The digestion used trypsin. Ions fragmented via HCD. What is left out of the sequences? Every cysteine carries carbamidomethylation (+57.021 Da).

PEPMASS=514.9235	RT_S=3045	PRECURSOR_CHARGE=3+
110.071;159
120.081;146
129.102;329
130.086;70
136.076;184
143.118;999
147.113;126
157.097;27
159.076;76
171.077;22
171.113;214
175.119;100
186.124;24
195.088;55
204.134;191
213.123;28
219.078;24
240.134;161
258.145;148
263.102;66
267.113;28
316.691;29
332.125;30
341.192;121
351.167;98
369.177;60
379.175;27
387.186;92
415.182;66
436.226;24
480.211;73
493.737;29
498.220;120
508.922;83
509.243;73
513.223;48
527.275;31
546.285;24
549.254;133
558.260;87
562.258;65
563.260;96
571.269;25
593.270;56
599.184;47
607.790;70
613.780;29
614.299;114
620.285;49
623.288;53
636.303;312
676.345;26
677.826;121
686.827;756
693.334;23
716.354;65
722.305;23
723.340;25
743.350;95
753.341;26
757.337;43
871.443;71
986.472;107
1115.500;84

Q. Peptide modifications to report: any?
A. Nope.

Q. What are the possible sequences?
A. GITGVEDKESWHGK
Estimated probability: 0.99

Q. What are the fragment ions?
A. 110.07: imm H, 129.10: y1-H2O, 130.09: y1-NH3, 143.12: a2, 147.11: y1, 157.10: internal GV, 159.08: internal TG, 171.11: b2, 186.12: y2-H2O, 195.09: internal HG, 204.13: y2, 240.13: internal KE-H2O, 258.15: internal KE, 341.19: y3, 387.19: internal TGVE, 436.23: y7²⁺, 493.74: y8²⁺, 508.92: p-H2O³⁺, 509.24: p-NH3³⁺, 527.28: y4, 549.25: y9-H2O²⁺, 558.26: y9²⁺, 593.27: b11-NH3²⁺, 607.79: y10²⁺, 614.30: y5, 636.30: y11²⁺, 677.83: y12-H2O²⁺, 686.83: y12²⁺, 743.35: y6, 871.44: y7, 986.47: y8, 1115.50: y9